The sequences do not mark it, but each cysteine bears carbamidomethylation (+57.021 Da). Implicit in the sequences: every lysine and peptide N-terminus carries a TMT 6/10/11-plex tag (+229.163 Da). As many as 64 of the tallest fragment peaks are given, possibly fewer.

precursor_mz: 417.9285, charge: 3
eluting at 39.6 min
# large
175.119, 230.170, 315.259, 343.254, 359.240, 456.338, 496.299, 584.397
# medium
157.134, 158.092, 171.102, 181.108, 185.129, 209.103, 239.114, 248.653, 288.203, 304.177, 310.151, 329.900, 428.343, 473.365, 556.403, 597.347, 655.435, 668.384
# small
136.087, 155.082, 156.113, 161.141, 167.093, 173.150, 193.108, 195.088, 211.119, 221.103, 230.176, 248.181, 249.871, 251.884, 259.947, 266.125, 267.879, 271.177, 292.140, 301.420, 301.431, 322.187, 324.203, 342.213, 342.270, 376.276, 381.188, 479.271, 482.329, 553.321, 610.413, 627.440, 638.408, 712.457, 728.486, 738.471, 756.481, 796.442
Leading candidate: LLQATHAIR - very high, 99%
PTMs: only the fixed ones
Explained intensity: 83%
Bond coverage: 8 of 8
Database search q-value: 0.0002
Measured neutral mass: 1250.764 Da
Fragment matches:
343.254: b1
456.338: b2
359.240: y3
175.119: y1
584.397: b3
230.170: cleaved tag
496.299: y4
315.259: a1
209.103: internal HA
157.134: internal AI-28
288.203: y2
310.151: internal ATH
655.435: b4
158.092: y1-17
597.347: y5
668.384: y6
239.114: internal TH
248.653: y4^2+
181.108: internal HA-28
428.343: a2
556.403: a3
185.129: internal AI
479.271: y4-17
342.213: y3-17
322.187: internal HAI
271.177: y2-17
292.140: internal ATH-18
738.471: b5-18
627.440: a4
381.188: internal ATHA
221.103: internal TH-18
638.408: b4-17
756.481: b5
796.442: y7
211.119: internal TH-28
728.486: a5

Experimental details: Taxon: Mus musculus. Experimental condition: run type: fraction series; material: hippocampus; time: 12 months of age; extract: RIPA-insoluble fraction (8 M urea, 2% SDS); tmt mix: wild type and N40K transgenic; fraction: 25. Proteolysis: trypsin. Setup: Q Exactive HF, HCD.